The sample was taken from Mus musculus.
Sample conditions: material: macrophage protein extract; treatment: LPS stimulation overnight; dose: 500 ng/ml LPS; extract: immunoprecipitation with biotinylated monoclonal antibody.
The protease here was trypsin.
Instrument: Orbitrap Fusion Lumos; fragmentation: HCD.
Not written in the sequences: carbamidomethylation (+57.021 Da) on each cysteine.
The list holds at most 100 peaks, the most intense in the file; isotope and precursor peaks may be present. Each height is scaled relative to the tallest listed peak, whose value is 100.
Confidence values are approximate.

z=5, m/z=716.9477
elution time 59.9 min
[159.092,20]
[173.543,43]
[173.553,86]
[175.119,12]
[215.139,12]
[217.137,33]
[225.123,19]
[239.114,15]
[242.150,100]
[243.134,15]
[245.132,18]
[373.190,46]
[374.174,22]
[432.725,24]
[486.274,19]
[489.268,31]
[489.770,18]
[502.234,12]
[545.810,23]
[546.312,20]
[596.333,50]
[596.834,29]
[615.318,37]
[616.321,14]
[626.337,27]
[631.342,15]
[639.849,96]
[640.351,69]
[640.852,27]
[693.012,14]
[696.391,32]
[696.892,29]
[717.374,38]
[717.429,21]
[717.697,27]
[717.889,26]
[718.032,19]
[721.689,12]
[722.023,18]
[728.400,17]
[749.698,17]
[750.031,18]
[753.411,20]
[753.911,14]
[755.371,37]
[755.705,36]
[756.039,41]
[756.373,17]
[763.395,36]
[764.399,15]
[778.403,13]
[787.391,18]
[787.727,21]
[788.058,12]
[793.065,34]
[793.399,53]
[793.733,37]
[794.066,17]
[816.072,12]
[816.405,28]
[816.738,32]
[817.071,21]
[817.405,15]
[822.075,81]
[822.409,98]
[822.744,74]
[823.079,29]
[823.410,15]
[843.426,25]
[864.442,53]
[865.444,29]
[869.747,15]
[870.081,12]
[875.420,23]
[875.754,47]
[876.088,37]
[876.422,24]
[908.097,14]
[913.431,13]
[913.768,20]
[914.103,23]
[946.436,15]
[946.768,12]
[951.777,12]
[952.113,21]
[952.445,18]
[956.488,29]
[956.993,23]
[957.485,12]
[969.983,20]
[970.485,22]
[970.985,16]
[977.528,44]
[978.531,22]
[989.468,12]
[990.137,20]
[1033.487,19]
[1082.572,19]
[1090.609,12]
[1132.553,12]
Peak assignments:
175.119	y1 +R
626.337	y5
763.395	y6 +H
864.442	y7 +T
432.725	y7++
977.528	y8 +L
489.268	y8++
1090.609	y9 +I
545.810	y9++
596.333	y10++ +T
639.849	y11++ +S
696.391	y12++ +L
753.411	y13++ +N
969.983	y16++ +SCW
721.689	y18+++ +SH
1132.553	y19++ +T
755.371	y19+++
793.065	y20+++ +L
822.075	y21+++ +S
875.420	y22+++ +C
913.431	y23+++ +N
951.777	y24+++ +D
989.468	y25+++ +L
242.150	b2 +LQ
373.190	b3 +M
486.274	b4 +L
615.318	b5 +E
728.400	b6 +L
843.426	b7 +D
631.342	y11-NH3++
225.123	b2-NH3
215.139	internal LT
217.137	internal ML-CO
239.114	internal TH
243.134	internal LE
245.132	internal ML
374.174	internal MLE
502.234	internal QMLE
159.092	imm(W)
489.770	y8++ isotope
546.312	y9++ isotope
596.834	y10++ isotope
616.321	b5 isotope
640.351	y11++ isotope
640.852	y11++ 2nd isotope
696.892	y12++ isotope
722.023	y18+++ isotope
753.911	y13++ isotope
755.705	y19+++ isotope
756.039	y19+++ 2nd isotope
756.373	y19+++ 3rd isotope
764.399	y6 isotope
793.399	y20+++ isotope
793.733	y20+++ 2nd isotope
794.066	y20+++ 3rd isotope
822.409	y21+++ isotope
822.744	y21+++ 2nd isotope
823.079	y21+++ 3rd isotope
865.444	y7 isotope
875.754	y22+++ isotope
876.088	y22+++ 2nd isotope
876.422	y22+++ 3rd isotope
913.768	y23+++ isotope
914.103	y23+++ 2nd isotope
952.113	y24+++ isotope
952.445	y24+++ 2nd isotope
970.485	y16++ isotope
970.985	y16++ 2nd isotope
978.531	y8 isotope
ID: LQMLELDNCSLTSHSCWNLSTILTHNHSLR [99%]
Mass error: +0.0 ppm
Matched intensity: 75%
Bond coverage: 22 of 29
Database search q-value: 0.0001
Protein's organism: Mus musculus
Order taken from the database: L1-Q2, S13-H14, S15-W17, N26-L29